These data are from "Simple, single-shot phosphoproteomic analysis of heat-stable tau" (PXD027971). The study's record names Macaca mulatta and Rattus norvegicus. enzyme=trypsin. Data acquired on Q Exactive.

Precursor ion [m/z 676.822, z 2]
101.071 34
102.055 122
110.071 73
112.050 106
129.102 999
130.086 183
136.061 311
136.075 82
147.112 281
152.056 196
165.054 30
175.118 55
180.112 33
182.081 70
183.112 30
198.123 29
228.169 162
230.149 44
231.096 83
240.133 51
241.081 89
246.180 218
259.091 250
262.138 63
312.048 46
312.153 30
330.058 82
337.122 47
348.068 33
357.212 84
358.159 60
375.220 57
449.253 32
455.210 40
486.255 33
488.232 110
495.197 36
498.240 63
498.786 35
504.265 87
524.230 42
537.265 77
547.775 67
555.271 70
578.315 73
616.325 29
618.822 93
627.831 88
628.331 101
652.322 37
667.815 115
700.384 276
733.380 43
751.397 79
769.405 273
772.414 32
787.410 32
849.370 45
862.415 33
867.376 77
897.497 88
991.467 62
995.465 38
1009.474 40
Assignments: y1 +K = 147.112, y2 +V = 246.180, y3 +E = 375.220, y4 +E = 504.265, y6 +PV = 700.384, y7 +S[+79.9663] = 867.376, y8^2 +K = 498.240, y9^2 +V = 547.775, b2 +EE = 259.091, b3 +V = 358.159, b4 +K = 486.255, b7 +S[+79.9663]PV = 849.370, y1-H2O = 129.102, y1-NH3 = 130.086, y2-H2O = 228.169, y3-H2O = 357.212, y7-H3PO4 = 769.405, y8-H3PO4 = 897.497, y8-H3PO4^2 = 449.253, y9-H3PO4^2 = 498.786, b2-H2O = 241.081, b5-H3PO4 = 555.271, b6-H3PO4 = 652.322, b7-H3PO4 = 751.397, b9-H3PO4 = 1009.474, a1 = 102.055, a2 = 231.096, parent-H3PO4^2 = 627.831, parent-H2O^2 = 667.815, int. PVEE = 455.210, parent-H3PO4^2 iso1 = 628.331
Candidate: EEVKS[+79.9663]PVEEVK
Match confidence: confident, 99%
Bonds covered: 8 of 10 | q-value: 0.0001 | Residues whose order the peaks leave open: P6-V7